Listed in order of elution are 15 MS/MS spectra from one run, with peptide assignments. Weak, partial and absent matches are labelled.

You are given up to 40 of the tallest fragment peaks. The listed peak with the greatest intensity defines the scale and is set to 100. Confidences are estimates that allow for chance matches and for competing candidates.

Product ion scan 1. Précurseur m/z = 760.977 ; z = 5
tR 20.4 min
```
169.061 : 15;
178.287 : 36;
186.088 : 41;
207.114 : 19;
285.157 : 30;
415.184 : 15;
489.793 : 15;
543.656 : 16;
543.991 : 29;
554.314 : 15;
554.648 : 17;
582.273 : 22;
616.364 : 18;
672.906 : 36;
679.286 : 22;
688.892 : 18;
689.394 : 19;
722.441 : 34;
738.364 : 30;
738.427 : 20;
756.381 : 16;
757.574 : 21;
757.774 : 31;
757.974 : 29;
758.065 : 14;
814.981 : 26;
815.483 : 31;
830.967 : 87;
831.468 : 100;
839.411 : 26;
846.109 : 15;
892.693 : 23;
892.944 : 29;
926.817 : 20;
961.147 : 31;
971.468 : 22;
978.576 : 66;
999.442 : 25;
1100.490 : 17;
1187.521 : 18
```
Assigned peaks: 679.286 y(5); 846.109 b(24)+++; 926.817 b(26)+++; 207.114 a(2); 757.574 prec-NH3^5; 757.774 prec-NH3^5 13C; 757.974 prec-NH3^5 13C2
Candidate: AYVGVDPVKEPIPVRPTAHYTMGGIETDQNC[Carbamidomethyl]ETR (possible)

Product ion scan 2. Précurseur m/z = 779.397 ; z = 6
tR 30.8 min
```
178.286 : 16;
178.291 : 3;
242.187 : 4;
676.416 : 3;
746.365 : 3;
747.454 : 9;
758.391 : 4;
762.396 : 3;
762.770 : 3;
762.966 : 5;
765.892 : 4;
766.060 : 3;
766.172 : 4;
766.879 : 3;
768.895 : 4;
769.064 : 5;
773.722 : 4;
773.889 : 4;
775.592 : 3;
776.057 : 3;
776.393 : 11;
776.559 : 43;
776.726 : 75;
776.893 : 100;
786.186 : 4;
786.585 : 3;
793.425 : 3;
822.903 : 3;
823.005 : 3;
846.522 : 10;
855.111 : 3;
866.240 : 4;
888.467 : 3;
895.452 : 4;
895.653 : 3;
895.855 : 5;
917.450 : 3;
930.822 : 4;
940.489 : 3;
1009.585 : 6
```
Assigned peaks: 676.416 y(5); 747.454 y(6); 846.522 y(7); 1009.585 y(8); 940.489 y(16)++; 855.111 y(22)+++; 930.822 y(24)+++; 776.393 prec-H2O^6; 776.559 prec-NH3^6; 776.726 prec-NH3^6 13C; 776.893 prec-NH3^6 13C2
Candidate: QAFHDASFM[Oxidation]LRPAHQQQVADILRDPEASENDKYVALQFLR (possible)

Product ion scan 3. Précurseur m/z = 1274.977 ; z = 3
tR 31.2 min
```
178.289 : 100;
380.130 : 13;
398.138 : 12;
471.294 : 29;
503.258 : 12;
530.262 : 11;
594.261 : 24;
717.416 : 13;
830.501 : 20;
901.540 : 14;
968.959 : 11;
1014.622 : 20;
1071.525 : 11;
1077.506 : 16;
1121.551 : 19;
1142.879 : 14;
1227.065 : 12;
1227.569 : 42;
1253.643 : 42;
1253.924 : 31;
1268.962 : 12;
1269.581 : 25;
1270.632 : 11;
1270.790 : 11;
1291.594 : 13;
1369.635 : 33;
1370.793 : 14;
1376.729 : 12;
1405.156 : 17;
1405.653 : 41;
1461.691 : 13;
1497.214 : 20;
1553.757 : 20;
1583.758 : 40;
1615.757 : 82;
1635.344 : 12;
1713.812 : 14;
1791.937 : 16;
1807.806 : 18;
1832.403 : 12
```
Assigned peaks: 1807.806 y(15); 1227.065 y(20)++; 1291.594 y(21)++; 1369.635 y(23)++; 1405.156 y(24)++; 1461.691 y(25)++; 1497.214 y(26)++; 1553.757 y(27)++; 717.416 b(7); 830.501 b(8); 901.540 b(9); 1014.622 b(10); 1370.793 b(14); 1253.643 prec-CH4SO+++; 1268.962 prec-H2O+++; 1405.653 y(24)++ 13C
Candidate: KTSSLSILAIAGVEPYQEKPGEEYM[Oxidation]NEAQLAHFR (possible)

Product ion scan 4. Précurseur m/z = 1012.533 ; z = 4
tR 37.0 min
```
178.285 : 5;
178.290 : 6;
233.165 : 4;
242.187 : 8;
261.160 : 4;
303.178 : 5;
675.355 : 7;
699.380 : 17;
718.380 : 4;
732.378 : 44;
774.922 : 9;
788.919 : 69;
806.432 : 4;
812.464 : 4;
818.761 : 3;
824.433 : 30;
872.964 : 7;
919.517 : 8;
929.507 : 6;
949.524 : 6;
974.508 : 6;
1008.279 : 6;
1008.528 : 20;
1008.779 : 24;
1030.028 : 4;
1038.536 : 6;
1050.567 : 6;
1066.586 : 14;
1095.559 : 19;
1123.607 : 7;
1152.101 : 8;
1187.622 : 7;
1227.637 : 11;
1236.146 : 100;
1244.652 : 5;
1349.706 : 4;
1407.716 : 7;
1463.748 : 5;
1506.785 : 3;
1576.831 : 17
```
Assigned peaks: 303.178 y(2); 699.380 y(6); 812.464 y(7); 949.524 y(8); 1050.567 y(9); 1187.622 y(10); 1244.652 y(11); 1407.716 y(12); 1506.785 y(13); 974.508 y(17)++; 1038.536 y(18)++; 1095.559 y(19)++; 1152.101 y(20)++; 1236.146 y(22)++; 824.433 y(22)+++; 261.160 b(2); 806.432 b(7); 919.517 b(8); 1066.586 b(9); 1123.607 b(10); 1349.706 b(12); 675.355 b(12)++; 1463.748 b(13); 732.378 b(13)++; 1576.831 b(14); 788.919 b(14)++; 872.964 b(16)++; 929.507 b(17)++; 1030.028 y(18)-NH3++; 233.165 a(2); 1008.279 prec-NH3++++; 1008.528 prec-NH3++++ 13C; 1008.779 prec-NH3++++ 13C2
Candidate: LFLTHGHLFGPENLPALNQNDVLVYGHTHLPVAEQR (confident)
Calculated mass: 4046.0915 Da

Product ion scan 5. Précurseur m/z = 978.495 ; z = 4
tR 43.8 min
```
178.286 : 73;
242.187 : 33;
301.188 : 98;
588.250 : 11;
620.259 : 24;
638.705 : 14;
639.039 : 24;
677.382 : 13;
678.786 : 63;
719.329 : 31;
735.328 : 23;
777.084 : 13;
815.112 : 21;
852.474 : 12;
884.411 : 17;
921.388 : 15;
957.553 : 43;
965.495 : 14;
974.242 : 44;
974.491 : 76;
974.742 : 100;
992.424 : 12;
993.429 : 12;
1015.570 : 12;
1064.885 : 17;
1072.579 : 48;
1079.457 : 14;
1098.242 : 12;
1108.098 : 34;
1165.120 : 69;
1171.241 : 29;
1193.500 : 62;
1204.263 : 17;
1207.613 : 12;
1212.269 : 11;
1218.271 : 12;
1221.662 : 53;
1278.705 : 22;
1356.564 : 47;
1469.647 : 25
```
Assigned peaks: 301.188 y(3); 957.553 y(19)++; 638.705 y(19)+++; 1072.579 y(21)++; 1108.098 y(22)++; 1165.120 y(23)++; 777.084 y(23)+++; 1221.662 y(24)++; 852.474 y(25)+++; 1064.885 y(31)+++; 620.259 b(5); 719.329 b(6); 921.388 b(8); 992.424 b(9); 1079.457 b(10); 1193.500 b(11); 1356.564 b(12); 678.786 b(12)++; 1469.647 b(13); 735.328 b(13)++; 884.411 b(16)++; 1171.241 b(33)+++; 1204.263 b(34)+++; 588.250 b(11)-H2O++; 974.242 prec-NH3++++; 639.039 y(19)+++ 13C; 974.491 prec-NH3++++ 13C; 974.742 prec-NH3++++ 13C2; 993.429 b(9) 13C
Candidate: [Gln->pyro-Glu]-QGQWHVSDASNYLLNADDPAHIALRPSATSLAQVPGK (probable)
Calculated mass: 3909.9398 Da

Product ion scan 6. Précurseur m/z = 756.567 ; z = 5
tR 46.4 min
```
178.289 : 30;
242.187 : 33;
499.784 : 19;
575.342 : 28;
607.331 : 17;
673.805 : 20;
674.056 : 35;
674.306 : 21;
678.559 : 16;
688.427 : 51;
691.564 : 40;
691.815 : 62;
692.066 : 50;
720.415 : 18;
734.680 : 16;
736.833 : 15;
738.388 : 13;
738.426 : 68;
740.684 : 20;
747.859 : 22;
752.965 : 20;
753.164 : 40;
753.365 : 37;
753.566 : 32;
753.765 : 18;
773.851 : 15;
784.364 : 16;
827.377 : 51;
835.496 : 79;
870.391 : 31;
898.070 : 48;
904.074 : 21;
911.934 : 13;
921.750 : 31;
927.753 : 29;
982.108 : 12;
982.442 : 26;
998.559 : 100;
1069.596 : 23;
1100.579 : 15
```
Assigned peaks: 575.342 y(5); 688.427 y(6); 835.496 y(7); 998.559 y(8); 499.784 y(8)++; 1069.596 y(9); 242.187 b(2); 747.859 b(13)++; 740.684 b(20)+++; 784.364 b(21)+++; 827.377 b(22)+++; 870.391 b(23)+++; 904.074 b(24)+++; 927.753 b(25)+++; 982.108 b(26)+++; 752.965 prec-H2O^5; 753.164 prec-NH3^5; 753.365 prec-NH3^5 13C; 753.566 prec-NH3^5 13C2; 753.765 prec-NH3^5 13C3; 982.442 b(26)+++ 13C
Candidate: KINTDC[Carbamidomethyl]DKTDGFVITHGTDTMEETAYFLDLTVK (probable)
Calculated mass: 3777.7754 Da

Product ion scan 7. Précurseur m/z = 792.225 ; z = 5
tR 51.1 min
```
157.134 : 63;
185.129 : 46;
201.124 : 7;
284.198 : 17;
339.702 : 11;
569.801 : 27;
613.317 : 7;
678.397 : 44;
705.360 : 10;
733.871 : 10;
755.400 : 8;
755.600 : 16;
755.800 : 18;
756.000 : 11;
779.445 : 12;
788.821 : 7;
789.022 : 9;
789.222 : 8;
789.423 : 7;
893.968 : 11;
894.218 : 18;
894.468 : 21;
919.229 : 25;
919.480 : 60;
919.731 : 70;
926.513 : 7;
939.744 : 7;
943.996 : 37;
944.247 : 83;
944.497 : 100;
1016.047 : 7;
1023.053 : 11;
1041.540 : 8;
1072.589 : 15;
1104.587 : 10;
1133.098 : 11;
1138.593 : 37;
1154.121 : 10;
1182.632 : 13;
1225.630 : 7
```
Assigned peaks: 678.397 y(6); 339.702 y(6)++; 779.445 y(7); 926.513 y(8); 1041.540 y(9); 1138.593 y(10); 569.801 y(10)++; 1225.630 y(11); 613.317 y(11)++; 705.360 y(13)++; 733.871 y(14)++; 755.400 y(36)^5; 185.129 b(2); 284.198 b(3); 1023.053 b(20)++; 1072.589 b(21)++; 157.134 a(2); 788.821 prec-NH3^5; 755.600 y(36)^5 13C; 755.800 y(36)^5 13C2; 756.000 y(36)^5 13C3; 789.022 prec-NH3^5 13C; 789.222 prec-NH3^5 13C2; 789.423 prec-NH3^5 13C3
Candidate: AIVTNDSGLMHVAAALNRPLVALYGPSSPDFTPPLSHK (probable)
Calculated mass: 3956.0618 Da

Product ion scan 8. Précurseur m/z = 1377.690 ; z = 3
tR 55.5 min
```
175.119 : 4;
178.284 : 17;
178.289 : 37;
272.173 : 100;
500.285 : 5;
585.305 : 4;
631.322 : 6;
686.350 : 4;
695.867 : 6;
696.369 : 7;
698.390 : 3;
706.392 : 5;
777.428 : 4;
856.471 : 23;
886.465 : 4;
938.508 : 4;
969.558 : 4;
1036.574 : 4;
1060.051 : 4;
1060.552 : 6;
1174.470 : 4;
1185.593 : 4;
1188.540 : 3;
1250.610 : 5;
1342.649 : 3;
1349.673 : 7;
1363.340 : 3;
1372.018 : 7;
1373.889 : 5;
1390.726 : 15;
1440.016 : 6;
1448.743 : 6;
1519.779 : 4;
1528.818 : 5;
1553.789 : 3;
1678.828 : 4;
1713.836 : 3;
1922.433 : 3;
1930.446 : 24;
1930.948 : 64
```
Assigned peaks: 175.119 y(1); 272.173 y(2); 631.322 y(5); 856.471 y(7); 969.558 y(8); 1528.818 y(13); 938.508 y(16)++; 1060.051 y(18)++; 706.392 b(7); 777.428 b(8); 1250.610 b(12); 1349.673 b(13); 1448.743 b(14); 1519.779 b(15); 1930.446 b(36)++; 1372.018 prec-NH3+++; 585.305 int PKPFD; 1060.552 y(18)++ 13C; 1930.948 b(36)++ 13C
Candidate: AIAELAHAEQSEVVASAYGDQDLSFGPEYIIPKPFDPR (probable)
Calculated mass: 4130.0273 Da

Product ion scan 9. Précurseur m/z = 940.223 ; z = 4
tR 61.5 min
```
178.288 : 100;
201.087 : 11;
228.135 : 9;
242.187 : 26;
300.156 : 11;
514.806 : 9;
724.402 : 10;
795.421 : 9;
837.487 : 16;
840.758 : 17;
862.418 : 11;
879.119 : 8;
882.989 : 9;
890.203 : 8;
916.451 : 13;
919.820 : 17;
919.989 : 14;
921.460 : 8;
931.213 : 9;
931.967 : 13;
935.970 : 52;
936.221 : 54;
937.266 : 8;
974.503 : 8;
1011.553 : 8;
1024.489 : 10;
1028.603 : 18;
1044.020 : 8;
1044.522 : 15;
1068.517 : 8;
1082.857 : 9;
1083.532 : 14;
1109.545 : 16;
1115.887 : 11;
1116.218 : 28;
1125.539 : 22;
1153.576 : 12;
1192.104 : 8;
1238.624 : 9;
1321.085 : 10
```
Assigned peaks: 795.421 y(7); 1024.489 y(9); 1125.539 y(10); 1238.624 y(11); 916.451 y(25)+++; 1044.522 y(28)+++; 1082.857 y(29)+++; 1115.887 y(30)+++; 1153.576 y(31)+++; 890.203 y(32)++++; 201.087 b(2); 300.156 b(3); 1011.553 b(9); 1192.104 b(22)++; 840.758 b(23)+++; 1109.545 b(21)-H2O++; 935.970 prec-NH3++++; 936.221 prec-NH3++++ 13C; 1116.218 y(30)+++ 13C
Candidate: EAVLVDIRDPQSFAMGHAVQAFHLTNDTLGAFMR (probable)
Calculated mass: 3756.8505 Da

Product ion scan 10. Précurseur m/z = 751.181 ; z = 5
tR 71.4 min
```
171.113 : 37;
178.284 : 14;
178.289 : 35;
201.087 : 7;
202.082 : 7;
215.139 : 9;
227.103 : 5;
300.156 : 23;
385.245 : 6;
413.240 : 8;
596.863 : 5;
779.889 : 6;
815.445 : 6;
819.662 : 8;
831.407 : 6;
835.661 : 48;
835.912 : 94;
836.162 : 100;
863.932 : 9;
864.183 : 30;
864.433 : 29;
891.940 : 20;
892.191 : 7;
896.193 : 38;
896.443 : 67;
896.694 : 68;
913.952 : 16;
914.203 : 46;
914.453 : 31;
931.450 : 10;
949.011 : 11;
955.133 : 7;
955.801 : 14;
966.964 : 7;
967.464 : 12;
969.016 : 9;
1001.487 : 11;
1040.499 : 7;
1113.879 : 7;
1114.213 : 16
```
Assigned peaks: 815.445 y(7); 931.450 y(16)++; 966.964 y(17)++; 1040.499 y(18)++; 955.133 y(25)+++; 1113.879 y(29)+++; 171.113 b(2); 300.156 b(3); 413.240 b(4); 385.245 a(4); 967.464 y(17)++ 13C; 1114.213 y(29)+++ 13C
Candidate: VAEIPELHAVSEFIHFAC[Carbamidomethyl]TSEDINNLSHALM[Oxidation]LK (probable)
Calculated mass: 3750.8386 Da

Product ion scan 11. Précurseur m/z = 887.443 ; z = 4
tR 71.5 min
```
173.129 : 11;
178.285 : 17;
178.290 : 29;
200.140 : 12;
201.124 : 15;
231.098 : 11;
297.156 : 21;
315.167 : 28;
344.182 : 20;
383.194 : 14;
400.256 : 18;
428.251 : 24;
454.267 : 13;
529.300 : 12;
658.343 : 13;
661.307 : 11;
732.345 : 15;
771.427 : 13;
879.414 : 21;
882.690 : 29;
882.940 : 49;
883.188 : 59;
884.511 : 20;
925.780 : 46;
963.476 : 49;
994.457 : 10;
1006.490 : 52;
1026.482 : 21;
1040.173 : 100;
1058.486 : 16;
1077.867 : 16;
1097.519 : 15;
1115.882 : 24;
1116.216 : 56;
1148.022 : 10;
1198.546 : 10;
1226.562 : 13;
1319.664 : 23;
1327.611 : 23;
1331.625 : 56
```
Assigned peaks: 661.307 y(5); 732.345 y(6); 879.414 y(7); 1026.482 y(8); 1097.519 y(9); 1226.562 y(10); 1327.611 y(11); 1331.625 y(23)++; 925.780 y(24)+++; 963.476 y(25)+++; 1006.490 y(26)+++; 1040.173 y(27)+++; 1077.867 y(28)+++; 1115.882 y(29)+++; 201.124 b(2); 315.167 b(3); 428.251 b(4); 529.300 b(5); 658.343 b(6); 771.427 b(7); 884.511 b(8); 297.156 b(3)-H2O; 173.129 a(2); 400.256 a(4); 882.690 prec-H2O++++; 882.940 prec-NH3++++; 231.098 int TE; 344.182 int LTE; 883.188 prec-NH3++++ 13C; 1116.216 y(29)+++ 13C
Candidate: VTNLTELLPGITHEQVC[Carbamidomethyl]EAITEAFFAHYGER selected as M+1 (probable)
Calculated mass: 3544.7297 Da

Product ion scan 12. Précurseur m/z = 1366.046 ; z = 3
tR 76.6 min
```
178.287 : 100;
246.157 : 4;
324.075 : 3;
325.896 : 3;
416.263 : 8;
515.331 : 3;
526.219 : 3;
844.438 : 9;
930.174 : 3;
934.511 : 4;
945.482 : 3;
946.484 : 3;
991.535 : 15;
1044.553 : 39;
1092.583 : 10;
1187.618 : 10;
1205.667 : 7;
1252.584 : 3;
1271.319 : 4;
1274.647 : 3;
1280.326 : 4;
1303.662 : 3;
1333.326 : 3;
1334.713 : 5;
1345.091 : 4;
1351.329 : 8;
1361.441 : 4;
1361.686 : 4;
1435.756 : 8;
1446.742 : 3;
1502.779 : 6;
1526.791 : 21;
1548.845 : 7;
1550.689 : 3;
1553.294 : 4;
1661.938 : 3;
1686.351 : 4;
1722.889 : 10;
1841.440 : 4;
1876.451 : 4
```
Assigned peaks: 246.157 y(2); 416.263 y(4); 515.331 y(5); 934.511 y(9); 991.535 y(10); 1092.583 y(11); 1205.667 y(12); 1334.713 y(13); 1435.756 y(14); 1548.845 y(15); 1661.938 y(16); 1187.618 y(23)++; 1526.791 y(29)++; 844.438 b(7); 945.482 b(8); 1044.553 b(9); 1361.686 b(12); 1722.889 b(15); 1274.647 b(23)++; 1502.779 b(27)++; 1553.294 b(28)++; 1876.451 b(35)++; 946.484 b(8) 13C
Candidate: LRC[Carbamidomethyl]DTVVTVPGYFTLPENSEGVILTEITGGQYAVAVAR (probable)
Calculated mass: 4095.0987 Da

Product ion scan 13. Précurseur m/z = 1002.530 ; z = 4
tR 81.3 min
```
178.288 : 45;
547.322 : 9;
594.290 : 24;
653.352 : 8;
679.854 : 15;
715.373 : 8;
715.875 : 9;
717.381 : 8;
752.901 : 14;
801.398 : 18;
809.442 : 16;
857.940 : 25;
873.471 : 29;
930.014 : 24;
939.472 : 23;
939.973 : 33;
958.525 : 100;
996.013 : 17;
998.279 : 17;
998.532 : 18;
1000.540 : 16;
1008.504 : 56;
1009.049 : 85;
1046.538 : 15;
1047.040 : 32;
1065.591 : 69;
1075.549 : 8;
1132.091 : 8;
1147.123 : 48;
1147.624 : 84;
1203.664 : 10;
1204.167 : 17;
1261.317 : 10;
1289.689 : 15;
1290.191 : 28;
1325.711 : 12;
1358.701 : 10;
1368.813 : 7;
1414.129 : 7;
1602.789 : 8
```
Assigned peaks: 547.322 y(5); 653.352 y(12)++; 717.381 y(13)++; 752.901 y(14)++; 809.442 y(15)++; 873.471 y(16)++; 930.014 y(17)++; 958.525 y(18)++; 1009.049 y(19)++; 1065.591 y(20)++; 1147.123 y(21)++; 1203.664 y(22)++; 1289.689 y(24)++; 1000.540 y(29)+++; 1008.504 b(9); 1358.701 b(13); 679.854 b(13)++; 715.373 b(14)++; 801.398 b(16)++; 857.940 b(17)++; 939.472 b(18)++; 996.013 b(19)++; 1046.538 b(20)++; 998.279 prec-NH3++++; 715.875 b(14)++ 13C; 939.973 b(18)++ 13C; 998.532 prec-NH3++++ 13C; 1047.040 b(20)++ 13C; 1147.624 y(21)++ 13C; 1204.167 y(22)++ 13C; 1290.191 y(24)++ 13C
Candidate: ILDAMMHPVPPGVAGDLYLTGIQLAQGYLGRPDLTASR (probable)
Calculated mass: 4006.0809 Da

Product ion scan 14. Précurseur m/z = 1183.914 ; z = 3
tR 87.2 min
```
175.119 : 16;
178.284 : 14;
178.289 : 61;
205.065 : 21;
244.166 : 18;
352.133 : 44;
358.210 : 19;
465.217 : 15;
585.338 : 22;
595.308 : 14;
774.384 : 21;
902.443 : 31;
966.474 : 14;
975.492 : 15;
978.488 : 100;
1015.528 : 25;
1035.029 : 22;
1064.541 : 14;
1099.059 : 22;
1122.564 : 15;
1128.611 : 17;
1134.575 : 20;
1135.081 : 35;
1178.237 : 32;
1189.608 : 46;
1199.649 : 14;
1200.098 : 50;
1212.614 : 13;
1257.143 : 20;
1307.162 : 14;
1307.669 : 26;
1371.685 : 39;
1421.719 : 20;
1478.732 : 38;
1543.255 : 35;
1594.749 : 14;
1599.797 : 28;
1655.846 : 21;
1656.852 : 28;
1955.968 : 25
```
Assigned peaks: 175.119 y(1); 585.338 y(5); 975.492 y(9); 1122.564 y(10); 1955.968 y(18); 978.488 y(18)++; 1035.029 y(19)++; 1099.059 y(20)++; 1134.575 y(21)++; 1200.098 y(22)++; 1307.162 y(24)++; 1371.685 y(25)++; 1478.732 y(27)++; 1543.255 y(28)++; 1599.797 y(29)++; 205.065 b(2); 352.133 b(3); 465.217 b(4); 1594.749 b(14); 1178.237 prec-NH3+++; 1135.081 y(21)++ 13C; 1307.669 y(24)++ 13C
Candidate: M[Oxidation]GFIEDVETIMAQIPEGHQTALFSATMPEAIR (probable)
Calculated mass: 3548.6990 Da

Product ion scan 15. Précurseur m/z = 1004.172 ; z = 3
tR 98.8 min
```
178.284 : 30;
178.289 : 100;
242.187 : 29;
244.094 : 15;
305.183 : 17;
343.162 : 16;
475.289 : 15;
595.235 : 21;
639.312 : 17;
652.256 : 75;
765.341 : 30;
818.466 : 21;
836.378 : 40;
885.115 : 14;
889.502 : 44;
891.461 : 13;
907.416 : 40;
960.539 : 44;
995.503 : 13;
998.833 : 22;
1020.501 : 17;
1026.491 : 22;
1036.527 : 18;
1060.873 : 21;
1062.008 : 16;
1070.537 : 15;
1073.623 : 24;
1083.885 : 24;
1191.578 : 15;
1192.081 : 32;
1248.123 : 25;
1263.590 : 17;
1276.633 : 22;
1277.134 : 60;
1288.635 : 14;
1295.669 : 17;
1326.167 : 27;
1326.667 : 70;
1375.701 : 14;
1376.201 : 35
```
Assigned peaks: 305.183 y(3); 475.289 y(5); 818.466 y(8); 889.502 y(9); 960.539 y(10); 1073.623 y(11); 1295.669 y(24)++
Candidate: FDGTPWSTDKDGIIMC[Carbamidomethyl]LLAAEITAVTGK (probable)
Calculated mass: 3009.4827 Da

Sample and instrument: Material from Escherichia coli was analysed. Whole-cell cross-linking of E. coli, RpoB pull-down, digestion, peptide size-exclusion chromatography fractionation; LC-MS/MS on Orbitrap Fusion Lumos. Digestion: trypsin. Instrument = Orbitrap Fusion Lumos; fragmentation = HCD.